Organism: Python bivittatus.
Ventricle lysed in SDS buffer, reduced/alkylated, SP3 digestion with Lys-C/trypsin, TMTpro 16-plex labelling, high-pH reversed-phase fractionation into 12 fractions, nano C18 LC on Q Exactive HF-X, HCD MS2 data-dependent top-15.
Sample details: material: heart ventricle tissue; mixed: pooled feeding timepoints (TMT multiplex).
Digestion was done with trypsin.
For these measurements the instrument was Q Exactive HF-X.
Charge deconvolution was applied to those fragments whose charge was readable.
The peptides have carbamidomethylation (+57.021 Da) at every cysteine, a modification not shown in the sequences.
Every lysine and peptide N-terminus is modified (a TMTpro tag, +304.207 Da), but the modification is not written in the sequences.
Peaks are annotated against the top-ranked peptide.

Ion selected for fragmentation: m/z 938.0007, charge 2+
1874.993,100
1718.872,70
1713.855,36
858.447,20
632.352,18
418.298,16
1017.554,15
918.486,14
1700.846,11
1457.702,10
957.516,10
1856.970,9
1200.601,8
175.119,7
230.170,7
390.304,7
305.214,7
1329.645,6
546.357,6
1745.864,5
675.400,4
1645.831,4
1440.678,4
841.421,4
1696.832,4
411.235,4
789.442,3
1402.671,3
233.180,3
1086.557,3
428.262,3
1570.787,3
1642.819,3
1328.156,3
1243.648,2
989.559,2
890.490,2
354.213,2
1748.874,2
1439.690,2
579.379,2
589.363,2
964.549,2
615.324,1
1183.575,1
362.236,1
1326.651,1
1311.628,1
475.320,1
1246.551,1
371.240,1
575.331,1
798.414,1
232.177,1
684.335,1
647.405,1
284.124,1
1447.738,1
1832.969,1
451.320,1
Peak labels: 175.119 = y(1) +R, 371.240 = y(3) +PV, 428.262 = y(4) +G, 575.331 = y(5) +F, 632.352 = y(6) +G, 858.447 = y(8) +PE, 957.516 = y(9) +V, 1086.557 = y(10) +E, 1200.601 = y(11) +N, 1329.645 = y(12) +E, 1457.702 = y(13) +Q, 418.298 = b(1) +L, 546.357 = b(2) +Q, 675.400 = b(3) +E, 789.442 = b(4) +N, 918.486 = b(5) +E, 1017.554 = b(6) +V, 1243.648 = b(8) +PE, 1447.738 = b(10) +GF, 354.213 = y(3)-NH3, 411.235 = y(4)-NH3, 615.324 = y(6)-NH3, 841.421 = y(8)-NH3, 1183.575 = y(11)-NH3, 1311.628 = y(12)-H2O, 1439.690 = y(13)-H2O, 1440.678 = y(13)-NH3, 390.304 = a(1), 647.405 = a(3), 890.490 = a(5), 989.559 = a(6), 1874.993 = precursor, 284.124 = int(PEG), 305.214 = intact tag
Interpretation: LQENEVPEGFGPVR, high
Molecular formula: C77[13C]7H132N20[15N]2O26
Precursor mass error: +0.5 ppm
Share of listed intensity explained: 62%
Bonds covered: 11 of 13
Source protein: Echinoderm microtubule-associated protein-like 2 (EML2, A0A9F5J061)
Position in protein: 608-621
Organism: Python bivittatus
Observed mass: 1873.987 Da